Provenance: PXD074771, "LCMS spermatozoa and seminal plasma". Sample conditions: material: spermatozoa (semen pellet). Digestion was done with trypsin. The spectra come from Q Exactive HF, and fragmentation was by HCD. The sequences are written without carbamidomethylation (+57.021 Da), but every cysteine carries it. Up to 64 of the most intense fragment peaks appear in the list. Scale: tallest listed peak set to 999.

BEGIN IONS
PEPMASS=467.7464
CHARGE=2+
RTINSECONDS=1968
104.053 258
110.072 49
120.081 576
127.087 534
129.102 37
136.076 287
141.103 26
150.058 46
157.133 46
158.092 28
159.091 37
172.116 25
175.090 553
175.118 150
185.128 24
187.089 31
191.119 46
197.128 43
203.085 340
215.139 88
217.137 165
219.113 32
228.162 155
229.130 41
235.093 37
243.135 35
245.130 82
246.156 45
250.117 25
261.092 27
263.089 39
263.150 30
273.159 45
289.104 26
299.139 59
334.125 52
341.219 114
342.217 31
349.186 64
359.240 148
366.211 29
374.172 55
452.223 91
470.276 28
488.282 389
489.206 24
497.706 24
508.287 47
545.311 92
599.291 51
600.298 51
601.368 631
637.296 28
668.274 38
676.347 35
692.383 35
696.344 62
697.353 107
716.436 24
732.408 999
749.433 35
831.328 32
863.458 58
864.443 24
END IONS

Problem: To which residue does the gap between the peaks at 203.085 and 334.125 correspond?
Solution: The step is 131.040; methionine (M) has residue mass 131.040 and matches it.

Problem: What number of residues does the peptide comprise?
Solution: 8 residues in total.

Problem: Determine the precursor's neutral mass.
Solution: Computed: 933.478 Da. Method: (m/z − 1.00728) × 2.

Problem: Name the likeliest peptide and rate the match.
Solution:
- AMMLELAR | high

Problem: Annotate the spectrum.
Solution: immonium M at 104.053, int. LA-CO at 157.133, y(1)-NH3 at 158.092, a(2) at 175.090, y(1) at 175.118, int. LA at 185.128, b(2) at 203.085, int. LE-CO at 215.139, int. ML-CO at 217.137, y(2)-NH3 at 229.130, int. MM-CO at 235.093, int. LE at 243.135, int. ML at 245.130, y(2) at 246.156, int. MM at 263.089, b(3) at 334.125, y(3)-NH3 at 342.217, y(3) at 359.240, int. MLE at 374.172, y(4)-H2O at 470.276, y(4) at 488.282, y(5) at 601.368, y(6) at 732.408

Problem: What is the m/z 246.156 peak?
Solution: m/z 246.156 is labelled y(2), which refers to the last 2 residues (AR), charge 1+.

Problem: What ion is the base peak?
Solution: What appears at m/z 732.408 is y(6), namely the last 6 residues (MLELAR), charge 1+.